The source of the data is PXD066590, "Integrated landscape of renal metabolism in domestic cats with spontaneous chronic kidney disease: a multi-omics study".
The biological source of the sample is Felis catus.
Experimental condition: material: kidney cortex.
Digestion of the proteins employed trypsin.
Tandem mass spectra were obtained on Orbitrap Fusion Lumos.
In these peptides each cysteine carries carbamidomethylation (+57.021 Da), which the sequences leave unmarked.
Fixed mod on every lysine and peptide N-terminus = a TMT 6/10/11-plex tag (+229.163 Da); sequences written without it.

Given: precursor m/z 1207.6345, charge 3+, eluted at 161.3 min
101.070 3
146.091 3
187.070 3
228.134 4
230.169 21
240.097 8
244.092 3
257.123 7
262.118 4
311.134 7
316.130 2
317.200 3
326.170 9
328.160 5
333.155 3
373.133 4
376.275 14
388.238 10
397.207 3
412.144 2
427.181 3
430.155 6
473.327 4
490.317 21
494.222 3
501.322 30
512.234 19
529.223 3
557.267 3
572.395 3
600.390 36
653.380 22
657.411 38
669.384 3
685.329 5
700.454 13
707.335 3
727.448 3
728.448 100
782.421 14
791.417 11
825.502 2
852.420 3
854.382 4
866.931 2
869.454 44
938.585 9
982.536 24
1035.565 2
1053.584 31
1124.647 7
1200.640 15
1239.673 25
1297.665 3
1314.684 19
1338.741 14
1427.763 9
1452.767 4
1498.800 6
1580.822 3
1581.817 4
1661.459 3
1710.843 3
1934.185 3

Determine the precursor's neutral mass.
3619.882 Da. Working: subtract the proton mass 1.00728 from the m/z, then multiply by 3.

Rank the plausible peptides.
  SALVGAPLDADVNEEGVQQALNFALSEYNK, very strong

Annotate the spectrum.
y(1) at 376.275 | y(2) at 490.317 | y(3) at 653.380 | y(4) at 782.421 | y(5) at 869.454 | y(6) at 982.536 | y(8) at 1200.640 | y(9) at 1314.684 | y(10) at 1427.763 | y(11) at 1498.800 | b(1) at 317.200 | b(2) at 388.238 | b(3) at 501.322 | b(4) at 600.390 | b(5) at 657.411 | b(6) at 728.448 | b(7) at 825.502 | b(8) at 938.585 | b(10) at 1124.647 | b(11) at 1239.673 | b(12) at 1338.741 | b(14) at 1581.817 | y(5)-NH3 at 852.420 | y(7)-H2O at 1035.565 | y(9)-NH3 at 1297.665 | a(3) at 473.327 | a(4) at 572.395 | a(6) at 700.454 | int(DA) at 187.070 | int(VQ) at 228.134 | int(NE) at 244.092 | int(QQ) at 257.123 | int(NF) at 262.118 | int(PLD) at 326.170 | int(QQA) at 328.160 | int(NFA) at 333.155 | int(NEE) at 373.133 | int(APLD) at 397.207 | int(NEEG) at 430.155 | int(PLDAD) at 512.234 | imm(Q) at 101.070 | whole tag at 230.169

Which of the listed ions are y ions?
y1, y2, y3, y4, y5, y6, y8, y9, y10 and y11.

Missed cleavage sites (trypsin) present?
Missed sites: 0.